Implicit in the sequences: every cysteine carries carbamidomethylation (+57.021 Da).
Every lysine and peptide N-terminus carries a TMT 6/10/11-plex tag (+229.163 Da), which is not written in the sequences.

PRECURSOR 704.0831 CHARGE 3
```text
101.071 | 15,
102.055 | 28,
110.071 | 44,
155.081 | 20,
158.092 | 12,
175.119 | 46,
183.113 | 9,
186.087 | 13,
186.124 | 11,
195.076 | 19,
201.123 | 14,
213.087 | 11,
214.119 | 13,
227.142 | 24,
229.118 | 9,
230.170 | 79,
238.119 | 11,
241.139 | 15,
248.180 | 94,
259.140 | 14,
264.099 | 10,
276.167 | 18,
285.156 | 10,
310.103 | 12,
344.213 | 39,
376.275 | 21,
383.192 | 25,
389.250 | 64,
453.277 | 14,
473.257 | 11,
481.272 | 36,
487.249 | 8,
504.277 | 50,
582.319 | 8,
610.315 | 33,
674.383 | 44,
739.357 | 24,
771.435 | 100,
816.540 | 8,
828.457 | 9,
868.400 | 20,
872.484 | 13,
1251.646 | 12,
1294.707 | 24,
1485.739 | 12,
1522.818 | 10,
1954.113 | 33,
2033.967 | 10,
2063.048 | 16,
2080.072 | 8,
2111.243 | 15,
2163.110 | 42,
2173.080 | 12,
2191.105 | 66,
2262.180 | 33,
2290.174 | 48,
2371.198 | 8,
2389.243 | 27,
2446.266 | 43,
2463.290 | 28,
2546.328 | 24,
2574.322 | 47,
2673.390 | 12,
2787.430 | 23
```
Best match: AGDTTKFDVEVLK
Confidence: fairly confident
Alternative assignments: none
Modifications: only the fixed ones; Explained intensity: 11%; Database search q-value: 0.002; Protein match: Inverted formin-2 (INF2, Q27J81); Location: 661-673; Protein's organism: Homo sapiens; Stretches of unproven order: A1-D3, T4-D8, V9-E10, V11-L12
Peaks accounted for: y1 = 376.275; y5 = 816.540; b3 = 473.257; b8 = 1294.707; b10 = 1522.818; Imm-E = 102.055; intact tag = 230.170

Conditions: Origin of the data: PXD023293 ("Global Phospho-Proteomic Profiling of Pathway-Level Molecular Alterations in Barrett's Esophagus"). The sample is from Homo sapiens. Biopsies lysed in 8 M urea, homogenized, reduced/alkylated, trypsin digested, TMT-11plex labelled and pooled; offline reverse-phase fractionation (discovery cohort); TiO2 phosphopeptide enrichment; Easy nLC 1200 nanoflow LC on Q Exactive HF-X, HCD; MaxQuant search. Conditions of this sample: material: esophageal biopsy; multiplexed: Barrett's esophagus, paired adjacent normal and non-Barrett's control biopsies. enzyme=trypsin. Acquired on Q Exactive HF-X. Processing: isotope clusters collapsed and converted to charge 1; other peaks left as measured.